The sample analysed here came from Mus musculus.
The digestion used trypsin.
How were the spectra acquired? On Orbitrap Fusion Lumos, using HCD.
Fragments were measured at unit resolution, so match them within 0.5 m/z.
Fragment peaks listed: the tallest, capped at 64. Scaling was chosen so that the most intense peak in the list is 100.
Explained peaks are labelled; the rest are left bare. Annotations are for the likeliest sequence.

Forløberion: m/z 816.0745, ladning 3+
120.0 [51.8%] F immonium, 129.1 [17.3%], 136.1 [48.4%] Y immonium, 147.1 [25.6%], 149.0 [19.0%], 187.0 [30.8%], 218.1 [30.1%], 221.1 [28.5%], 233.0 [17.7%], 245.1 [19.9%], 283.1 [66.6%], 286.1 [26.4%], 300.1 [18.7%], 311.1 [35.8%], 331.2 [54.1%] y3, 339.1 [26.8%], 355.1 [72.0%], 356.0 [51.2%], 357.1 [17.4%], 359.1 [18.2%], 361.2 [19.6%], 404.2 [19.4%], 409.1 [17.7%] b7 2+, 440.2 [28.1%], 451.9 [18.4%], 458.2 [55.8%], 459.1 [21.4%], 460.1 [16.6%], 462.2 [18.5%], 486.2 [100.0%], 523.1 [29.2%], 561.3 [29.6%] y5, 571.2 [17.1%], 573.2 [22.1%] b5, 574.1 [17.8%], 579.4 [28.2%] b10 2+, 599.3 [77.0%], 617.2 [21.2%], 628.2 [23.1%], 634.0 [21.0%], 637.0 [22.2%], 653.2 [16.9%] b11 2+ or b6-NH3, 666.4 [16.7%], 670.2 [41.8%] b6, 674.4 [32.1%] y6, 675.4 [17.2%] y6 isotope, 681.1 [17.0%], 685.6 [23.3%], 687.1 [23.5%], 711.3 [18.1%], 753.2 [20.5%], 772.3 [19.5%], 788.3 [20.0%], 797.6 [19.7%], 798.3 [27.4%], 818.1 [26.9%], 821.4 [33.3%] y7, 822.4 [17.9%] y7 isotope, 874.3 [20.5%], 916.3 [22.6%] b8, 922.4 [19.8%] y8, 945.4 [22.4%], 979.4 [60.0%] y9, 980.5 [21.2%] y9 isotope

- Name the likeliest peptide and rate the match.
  {"NKSENPM(ox)VQLFYGTFLTEGVR": "99%"}

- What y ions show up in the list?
  y3, y5, y6, y7, y8 and y9.

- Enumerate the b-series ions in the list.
  b5, b6, b7, b8 and b10.

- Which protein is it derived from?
  Ubiquitin carboxyl-terminal hydrolase 28 (Usp28, Q5I043), residues 283 to 303.

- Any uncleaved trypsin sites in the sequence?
  The count is 1, after K2.